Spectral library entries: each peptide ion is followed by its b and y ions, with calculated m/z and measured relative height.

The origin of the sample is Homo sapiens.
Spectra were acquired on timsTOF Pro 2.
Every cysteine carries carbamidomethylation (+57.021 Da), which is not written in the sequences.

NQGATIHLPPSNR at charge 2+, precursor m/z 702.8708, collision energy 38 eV
243.109	891	b2
472.215	186	b5
570.299	989	y5
585.299	999	b6
683.383	607	y6
722.358	529	b7
820.442	323	y7
835.442	901	b8

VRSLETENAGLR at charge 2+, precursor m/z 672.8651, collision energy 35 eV
456.293	174	b4
530.305	999	y5
659.347	806	y6
760.395	431	y7
815.426	202	b7
889.437	92	y8
1000.506	431	b9
1002.521	458	y9
1089.553	522	y10
1170.611	559	b11

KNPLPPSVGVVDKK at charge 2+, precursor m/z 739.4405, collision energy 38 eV
453.282	967	b4
928.546	380	y9
989.578	999	b10
1025.599	904	y10
1088.646	888	b11
1203.673	951	b12
1235.736	396	y12

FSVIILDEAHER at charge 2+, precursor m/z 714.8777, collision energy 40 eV
441.220	453	y3
512.258	999	y4
641.300	338	y5
756.327	546	y6
869.411	194	y7
982.495	93	y8
1095.579	481	y9
1254.636	65	b11

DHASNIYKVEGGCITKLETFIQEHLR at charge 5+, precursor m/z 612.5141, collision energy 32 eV
253.093	744	b2
288.203	196	y2
324.130	718	b3
425.262	464	y3
525.205	450	b5
554.305	999	y4
579.283	536	b10++
586.807	340	y9++
636.304	59	b12++
638.289	464	b6
682.363	294	y5
716.320	600	b13++
757.920	340	y12++
795.447	503	y6
801.353	411	b7
814.462	568	y13++
942.516	444	y7
1016.020	627	y17++
1028.516	300	b9
1043.563	65	y8
1065.554	483	y18++
1157.559	359	b10
1172.606	72	y9
1211.133	59	y20++
1285.690	333	y10

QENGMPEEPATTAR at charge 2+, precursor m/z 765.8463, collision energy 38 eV
372.151	471	b3
560.213	586	b5
616.341	572	y6
745.384	322	y7
874.427	245	y8
915.351	154	b8
971.479	999	y9
1102.520	91	y10
1159.541	120	y11
1273.584	303	y12

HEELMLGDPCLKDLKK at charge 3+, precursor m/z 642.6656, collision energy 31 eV
267.109	216	b2
275.208	323	y2
388.292	298	y3
396.151	359	b3
405.694	161	b7++
501.294	999	y8++
503.319	153	y4
509.235	148	b4
511.734	523	b9++
558.808	307	y9++
587.318	36	y10++
631.414	129	y5
640.276	134	b5
643.860	134	y11++
744.498	216	y6
753.360	142	b6
769.853	233	b13++
810.381	148	b7
826.395	222	b14++
890.442	192	b15++
894.965	203	y15++
904.528	186	y7
925.408	189	b8
1001.581	74	y8
1022.461	57	b9
1173.630	120	y10
1182.492	115	b10
1286.714	85	y11

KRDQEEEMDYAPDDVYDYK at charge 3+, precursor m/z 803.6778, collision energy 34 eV
393.691	319	b6++
458.212	256	b7++
507.724	491	y8++
543.243	287	y9++
581.246	540	b9++
588.266	214	y4
662.777	242	b10++
682.288	309	y11++
687.335	228	y5
698.296	354	b11++
746.822	280	b12++
786.374	207	b6
802.362	168	y6
804.336	999	b13++
876.851	154	y14++
911.383	88	b15++
917.389	193	y7
941.372	39	y15++
1014.441	260	y8
1046.457	193	b8
1050.429	203	b17++
1085.479	144	y9
1140.965	140	y18++
1161.484	158	b9
1248.542	260	y10
1324.547	186	b10
1363.569	67	y11
1395.584	133	b11

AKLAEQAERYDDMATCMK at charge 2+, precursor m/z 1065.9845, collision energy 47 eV
384.261	706	b4
610.269	999	y5
741.309	280	y6
856.336	280	y7
1390.660	813	b12

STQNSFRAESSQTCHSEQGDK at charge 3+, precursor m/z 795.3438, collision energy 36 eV
411.199	999	b7++
663.294	512	y6
665.289	193	b6
682.281	331	y12++
712.824	559	b13++
800.353	415	y7
1034.443	385	y18++
1061.432	277	y9

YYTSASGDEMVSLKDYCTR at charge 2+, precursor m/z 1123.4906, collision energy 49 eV
586.251	392	b5
599.261	773	y4
714.288	250	y5
842.383	690	y6
845.331	476	b8
974.374	809	b9
1042.499	238	y8
1105.414	773	b10
1141.567	725	y9
1204.483	226	b11
1272.608	583	y10
1291.515	725	b12
1404.599	999	b13

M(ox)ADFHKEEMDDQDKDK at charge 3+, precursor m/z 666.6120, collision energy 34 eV
625.744	999	b10++
633.320	549	y5
683.258	671	b11++
748.347	397	y6
890.378	496	y14++
925.897	610	y15++
926.362	557	b15++